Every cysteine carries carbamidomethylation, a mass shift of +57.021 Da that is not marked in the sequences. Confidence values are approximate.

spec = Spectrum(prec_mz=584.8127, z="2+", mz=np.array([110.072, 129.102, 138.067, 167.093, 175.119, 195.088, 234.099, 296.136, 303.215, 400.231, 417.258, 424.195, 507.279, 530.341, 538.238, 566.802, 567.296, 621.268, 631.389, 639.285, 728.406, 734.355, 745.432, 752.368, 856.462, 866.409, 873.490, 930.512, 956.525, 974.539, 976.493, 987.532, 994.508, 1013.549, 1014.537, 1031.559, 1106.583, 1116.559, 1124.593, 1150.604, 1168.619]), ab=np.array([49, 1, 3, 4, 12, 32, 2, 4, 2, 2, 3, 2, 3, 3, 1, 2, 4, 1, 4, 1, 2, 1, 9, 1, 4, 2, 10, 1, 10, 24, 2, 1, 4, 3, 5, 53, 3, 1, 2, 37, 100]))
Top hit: HGTQNTINKR
Chance of being right: 99%
Molecular formula: C47H81N19O16; Calculated mass: 1167.6109 Da; Bonds covered: 9 of 9; Source protein: Avidin (AVD, P02701); Location: 74-83; Organism: Gallus gallus; Measured neutral mass: 1167.611 Da; Order taken from the database: none
Ions assigned: 110.072 = immonium H; 167.093 = a2; 175.119 = y1; 195.088 = b2; 296.136 = b3; 303.215 = y2; 400.231 = y3-NH3; 417.258 = y3; 424.195 = b4; 507.279 = y9-H2O^2; 530.341 = y4; 538.238 = b5; 621.268 = b6-H2O; 631.389 = y5; 639.285 = b6; 728.406 = y6-NH3; 734.355 = b7-H2O; 745.432 = y6; 752.368 = b7; 856.462 = y7-NH3; 866.409 = b8; 873.490 = y7; 956.525 = y8-H2O; 974.539 = y8; 976.493 = b9-H2O; 994.508 = b9; 1013.549 = y9-H2O; 1014.537 = y9-NH3; 1031.559 = y9; 1168.619 = parent

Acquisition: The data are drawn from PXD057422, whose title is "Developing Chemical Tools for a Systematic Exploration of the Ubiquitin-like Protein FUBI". Taxon: Homo sapiens. Sample details: strain: HEK293T; material: cell lysate pulldown; extract: neutravidin affinity pulldown. The proteins underwent trypsin digestion. Instrument used: Orbitrap Exploris 480. Multiply charged fragments may be listed at their singly charged m/z, since the data were charge-deconvoluted.